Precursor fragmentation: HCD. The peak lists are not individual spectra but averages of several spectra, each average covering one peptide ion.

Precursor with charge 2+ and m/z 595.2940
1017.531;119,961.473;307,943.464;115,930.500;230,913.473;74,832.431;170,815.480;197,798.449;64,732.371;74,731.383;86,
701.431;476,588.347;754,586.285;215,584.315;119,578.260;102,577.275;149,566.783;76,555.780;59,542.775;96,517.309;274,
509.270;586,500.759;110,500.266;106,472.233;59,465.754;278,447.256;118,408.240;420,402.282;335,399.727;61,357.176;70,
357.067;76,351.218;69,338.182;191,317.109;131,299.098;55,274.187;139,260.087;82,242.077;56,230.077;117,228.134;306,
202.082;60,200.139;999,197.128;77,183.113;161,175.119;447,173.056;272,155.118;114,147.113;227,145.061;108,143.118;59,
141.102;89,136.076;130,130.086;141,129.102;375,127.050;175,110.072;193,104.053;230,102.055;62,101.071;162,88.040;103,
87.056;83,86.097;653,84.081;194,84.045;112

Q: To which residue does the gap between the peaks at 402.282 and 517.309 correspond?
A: Delta = 115.027; match: aspartate (D) (residue mass 115.027).

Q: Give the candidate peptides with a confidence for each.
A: GDSN[+0.9840]NLADKVR 98%

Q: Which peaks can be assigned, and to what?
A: 84.081 imm. K-NH3; 86.097 imm. L/I; 87.056 imm. N; 88.040 imm. D; 145.061 a2; 173.056 b2; 175.119 y1; 200.139 int. NL-CO; 202.082 int. N[+0.9840]N-CO; 228.134 int. NL; 230.077 int. N[+0.9840]N; 242.077 b3-H2O; 260.087 b3; 274.187 y2; 299.098 int. SN[+0.9840]N-H2O; 317.109 int. SN[+0.9840]N; 351.218 y6 2+; 399.727 y7-NH3 2+; 402.282 y3; 408.240 y7 2+; 465.754 y8 2+; 500.759 y9-NH3 2+; 509.270 y9 2+; 517.309 y4; 566.783 y10 2+; 586.285 p-H2O 2+; 588.347 y5; 701.431 y6; 798.449 y7-NH3; 815.480 y7; 913.473 y8-NH3; 930.500 y8; 1017.531 y9

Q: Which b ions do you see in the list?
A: b2 and b3.